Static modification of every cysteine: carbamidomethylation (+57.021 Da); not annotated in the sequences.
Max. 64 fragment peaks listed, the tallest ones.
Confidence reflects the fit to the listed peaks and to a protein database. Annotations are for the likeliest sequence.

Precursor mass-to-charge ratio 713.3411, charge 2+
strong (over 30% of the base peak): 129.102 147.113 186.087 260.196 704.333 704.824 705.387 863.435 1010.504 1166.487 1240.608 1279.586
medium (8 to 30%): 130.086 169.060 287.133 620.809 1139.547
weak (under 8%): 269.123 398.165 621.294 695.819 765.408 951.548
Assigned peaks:
y(1)	147.113
y(2)	260.196
y(7)	863.435
y(8)	1010.504
y(9)	1139.547
y(10)	1240.608
y(10)²⁺	620.809
b(2)	186.087
b(3)	287.133
b(10)	1166.487
b(11)	1279.586
y(1)-H2O	129.102
y(1)-NH3	130.086
b(2)-NH3	169.060
b(3)-H2O	269.123
b(4)-H2O	398.165
p-H2O²⁺	704.333
p-NH3²⁺	704.824
Proposed peptide: GQTEFGTRCEIK [99%]
Monoisotopic mass: 1424.6718 Da
Error: -2.9 ppm
Intensity explained: 93%
Cleavages seen: 6 of 11
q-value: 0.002
Order not shown by the fragments: G1-Q2, G6-E10

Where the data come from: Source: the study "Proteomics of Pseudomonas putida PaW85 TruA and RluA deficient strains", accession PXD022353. The sample was obtained from Pseudomonas putida KT2440. The sample: strain: PaW85 (KT2440 isogenic); material: whole cells; genotype: truA deletion; medium: M9 glucose + casamino acids; time: mid-log phase. The proteins underwent trypsin digestion. Instrument = LTQ Orbitrap XL.